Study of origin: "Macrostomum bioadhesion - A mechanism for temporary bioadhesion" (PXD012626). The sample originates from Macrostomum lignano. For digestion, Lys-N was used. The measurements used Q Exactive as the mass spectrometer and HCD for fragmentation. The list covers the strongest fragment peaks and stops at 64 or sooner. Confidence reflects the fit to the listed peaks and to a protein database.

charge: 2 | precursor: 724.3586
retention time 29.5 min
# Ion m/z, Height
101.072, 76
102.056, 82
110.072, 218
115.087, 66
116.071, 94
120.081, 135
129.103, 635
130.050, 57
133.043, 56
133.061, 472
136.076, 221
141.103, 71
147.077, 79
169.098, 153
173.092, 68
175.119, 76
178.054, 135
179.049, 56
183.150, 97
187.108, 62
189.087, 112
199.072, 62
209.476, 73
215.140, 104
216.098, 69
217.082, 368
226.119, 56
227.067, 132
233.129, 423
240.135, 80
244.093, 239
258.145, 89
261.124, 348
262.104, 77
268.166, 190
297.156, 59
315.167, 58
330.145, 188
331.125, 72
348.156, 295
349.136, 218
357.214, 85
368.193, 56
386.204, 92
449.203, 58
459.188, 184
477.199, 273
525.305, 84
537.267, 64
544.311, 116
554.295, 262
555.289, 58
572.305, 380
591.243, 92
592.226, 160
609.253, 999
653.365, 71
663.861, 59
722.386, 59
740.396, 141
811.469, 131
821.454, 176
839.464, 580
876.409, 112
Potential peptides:
#1 KEQSVPAVPYSEN | 0.99
Monoisotopic mass: 1446.6991 Da; Precursor mass error: +2.5 ppm; Share of listed intensity explained: 73%; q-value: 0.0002; Observed mass: 1446.703 Da; Order not fixed by the main ion series: K1-E2, S4-V5, P6-A7, P9-Y10
What each peak is: y1 (133.061) | y2 (262.104) | y3 (349.136) | y5 (609.253) | y8 (876.409) | b2 (258.145) | b3 (386.204) | b5 (572.305) | b7 (740.396) | b8 (839.464) | y2-H2O (244.093) | y3-H2O (331.125) | y5-H2O (591.243) | y5-NH3 (592.226) | b2-H2O (240.135) | b3-H2O (368.193) | b5-H2O (554.295) | b7-H2O (722.386) | b8-H2O (821.454) | a5 (544.311) | a8 (811.469) | int(PA-CO) (141.103) | int(PA) (169.098) | int(SV) (187.108) | int(SE-CO) (189.087) | int(SE-H2O) (199.072) | int(QS) (216.098) | int(SE) (217.082) | int(PY-CO) (233.129) | int(PY) (261.124) | int(VPA) (268.166) | int(QSV-H2O) (297.156) | int(QSV) (315.167) | int(PYS-H2O) (330.145) | int(PYS) (348.156) | int(PYSE) (477.199) | Imm-Q (101.072) | Imm-E (102.056) | Imm-Y (136.076)